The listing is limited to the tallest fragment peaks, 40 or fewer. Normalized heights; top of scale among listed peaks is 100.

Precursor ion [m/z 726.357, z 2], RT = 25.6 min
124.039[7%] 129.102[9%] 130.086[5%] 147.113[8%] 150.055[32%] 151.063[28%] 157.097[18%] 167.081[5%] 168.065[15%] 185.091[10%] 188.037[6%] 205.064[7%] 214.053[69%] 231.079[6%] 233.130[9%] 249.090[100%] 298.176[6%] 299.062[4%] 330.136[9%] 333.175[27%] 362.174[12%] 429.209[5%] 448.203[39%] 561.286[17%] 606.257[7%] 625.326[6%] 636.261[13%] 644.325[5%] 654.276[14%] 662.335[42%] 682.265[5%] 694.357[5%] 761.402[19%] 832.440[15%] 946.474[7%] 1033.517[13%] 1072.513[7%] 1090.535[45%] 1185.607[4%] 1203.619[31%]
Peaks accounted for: y1 +K 147.113; y3 +GE 333.175; y4 +N[Deamidated] 448.203; y5 +I 561.286; y6 +T 662.335; y7 +V 761.402; y8 +A 832.440; y9 +N 946.474; y10 +S 1033.517; y11 +G 1090.535; y12 +I 1203.619; b2 +TM[Oxidation] 249.090; b3 +I 362.174; y1-H2O 129.102; y1-NH3 130.086; y6-H2O 644.325; y12-H2O 1185.607; b2-CH4SO 185.091; b2-H2O 231.079; b3-CH4SO 298.176; precursor-CH4SO^2 694.357
Proposed peptides: {"TM[Oxidation]IGSNAVTIN[Deamidated]GEK": "confident"}
Elemental formula: C59H102N16O24S; Calculated monoisotopic mass: 1450.6974 Da; Matched intensity: 61%; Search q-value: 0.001; Observed mass: 1450.699 Da; Order taken from the database: T1-M2, G12-E13

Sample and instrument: Protein digestion was performed with trypsin. Acquisition details: instrument Q Exactive, fragmentation HCD.